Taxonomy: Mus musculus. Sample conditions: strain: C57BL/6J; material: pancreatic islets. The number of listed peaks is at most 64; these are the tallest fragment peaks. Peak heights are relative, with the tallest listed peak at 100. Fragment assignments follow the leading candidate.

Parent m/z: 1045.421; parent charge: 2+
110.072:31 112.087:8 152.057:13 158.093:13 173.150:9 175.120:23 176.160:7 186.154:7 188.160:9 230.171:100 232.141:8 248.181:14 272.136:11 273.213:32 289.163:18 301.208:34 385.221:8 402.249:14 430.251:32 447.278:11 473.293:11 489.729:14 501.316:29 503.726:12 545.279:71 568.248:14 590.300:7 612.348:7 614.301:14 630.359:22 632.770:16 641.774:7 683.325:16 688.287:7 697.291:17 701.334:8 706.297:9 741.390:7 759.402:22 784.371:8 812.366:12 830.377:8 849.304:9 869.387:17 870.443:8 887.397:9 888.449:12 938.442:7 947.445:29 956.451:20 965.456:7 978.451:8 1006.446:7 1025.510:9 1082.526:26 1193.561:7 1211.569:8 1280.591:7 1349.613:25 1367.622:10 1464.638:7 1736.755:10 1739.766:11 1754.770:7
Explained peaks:
Imm-H	110.072
Imm-R-NH3	112.087
y_1-NH3	158.093
y_1	175.120
cleaved tag	230.171
y_2	232.141
y_3-NH3	272.136
a_1	273.213
y_3	289.163
b_1	301.208
y_4-NH3	385.221
y_4	402.249
b_2	430.251
y_5	501.316
b_3	545.279
y_6-H2O	612.348
b_4-H3PO4	614.301
y_6	630.359
y_7-H2O	741.390
y_7	759.402
y_8-H2O	870.443
y_8	888.449
y_9	1025.510
y_10	1082.526
y_11-H2O	1193.561
y_11	1211.569
y_12-H3PO4	1280.591
Sequence: (tmt)-AEDS(ph)S(ph)EGHEEEVLGGR [very strong, 99%]
Mods: a TMT 6/10/11-plex tag on the N-terminus, phosphorylation on S4 and phosphorylation on S5; Formula: C75[13C]4H127N22[15N]O39P2; Calculated monoisotopic mass: 2088.8241 Da; Share of listed intensity explained: 58%; Bonds covered: 14 of 15; Protein match: Receptor-type tyrosine-protein phosphatase-like N (Ptprn, Q60673); Location: 304-319; Precursor neutral mass: 2088.827 Da